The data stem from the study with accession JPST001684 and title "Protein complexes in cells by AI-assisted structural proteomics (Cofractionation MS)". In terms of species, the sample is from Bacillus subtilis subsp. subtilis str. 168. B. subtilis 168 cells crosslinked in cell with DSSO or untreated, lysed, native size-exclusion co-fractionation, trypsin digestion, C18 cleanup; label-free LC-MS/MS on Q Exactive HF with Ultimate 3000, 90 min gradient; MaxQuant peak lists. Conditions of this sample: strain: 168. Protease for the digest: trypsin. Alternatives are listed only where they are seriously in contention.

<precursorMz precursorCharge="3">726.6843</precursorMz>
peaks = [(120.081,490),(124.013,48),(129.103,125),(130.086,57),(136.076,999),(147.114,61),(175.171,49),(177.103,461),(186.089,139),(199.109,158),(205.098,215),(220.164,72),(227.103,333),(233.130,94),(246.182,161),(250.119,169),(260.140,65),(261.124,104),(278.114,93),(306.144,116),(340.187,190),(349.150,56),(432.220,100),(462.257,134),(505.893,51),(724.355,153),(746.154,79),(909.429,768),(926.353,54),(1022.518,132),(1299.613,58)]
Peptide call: GFTPEISFNYLGQFDSEVK
ID confidence: firm, 99%
Next best: nothing close
Mods: none; Molecular formula: C101H144N22O32; Intensity explained: 88%; Bonds covered: 9 of 18; Protein's organism: Bacillus subtilis; Observed mass: 2177.031 Da; Stretches of unproven order: G1-F2, P4-F8, N9-Y10, G12-Q13, F14-D15, S16-E17
Peak assignments:
mz,ion
147.114,y1 +K
246.182,y2 +V
462.257,y4 +SE
724.355,y6 +FD
909.429,y8 +GQ
1022.518,y9 +L
1299.613,y11 +NY
205.098,b2 +GF
306.144,b3 +T
129.103,y1-H2O
130.086,y1-NH3
177.103,a2
186.089,internal GQ
199.109,internal TP
227.103,internal PE
250.119,internal NY-CO
278.114,internal NY
340.187,internal PEI
349.150,internal SFN
120.081,imm F
136.076,imm Y